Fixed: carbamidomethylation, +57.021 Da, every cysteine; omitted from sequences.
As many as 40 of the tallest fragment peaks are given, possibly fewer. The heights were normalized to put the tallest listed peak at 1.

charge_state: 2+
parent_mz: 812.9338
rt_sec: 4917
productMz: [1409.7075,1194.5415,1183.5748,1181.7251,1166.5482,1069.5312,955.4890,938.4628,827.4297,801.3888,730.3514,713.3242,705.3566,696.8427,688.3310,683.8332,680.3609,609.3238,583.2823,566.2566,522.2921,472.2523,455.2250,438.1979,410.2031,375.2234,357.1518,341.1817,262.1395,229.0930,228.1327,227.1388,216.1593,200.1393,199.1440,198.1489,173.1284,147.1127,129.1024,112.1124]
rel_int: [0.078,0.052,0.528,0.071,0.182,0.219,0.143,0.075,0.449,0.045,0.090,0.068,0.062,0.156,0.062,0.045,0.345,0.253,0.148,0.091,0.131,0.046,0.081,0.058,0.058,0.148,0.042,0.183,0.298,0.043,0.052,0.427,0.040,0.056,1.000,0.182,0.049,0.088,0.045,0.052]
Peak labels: y1 +K (147.1127), y2 +D (262.1395), y3 +I (375.2234), y4 +F (522.2921), y5 +S (609.3238), y6 +A (680.3609), y7 +F (827.4297), y8 +Q (955.4890), y9 +N (1069.5312), y10 +N (1183.5748), y1-H2O (129.1024), y8-NH3 (938.4628), y10-NH3 (1166.5482), y10-H2O++ (583.2823), y12-NH3++ (683.8332), LN-CO internal (200.1393), LN internal (228.1327), NN internal (229.0930), NNQ internal (357.1518)
Possible identities:
1) IKSLNNQFASFIDK (confidence 0.90)
Calculated monoisotopic mass: 1623.8621 Da
Bond coverage: 10 of 13
Protein match: Keratin, type II cytoskeletal 1 (KRT1, P04264)
Species: Homo sapiens
Precursor neutral mass: 1623.853 Da
Residues whose order the peaks leave open: I1-L4

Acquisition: The sample was taken from Homo sapiens. Recorded for this sample: strain: A549; material: cells; treatment: TNF-alpha; extract: FLAG-TNF receptor complex pull-down, in-gel digestion; method: SILAC labelling; fraction: 7. The fragmentation method was HCD.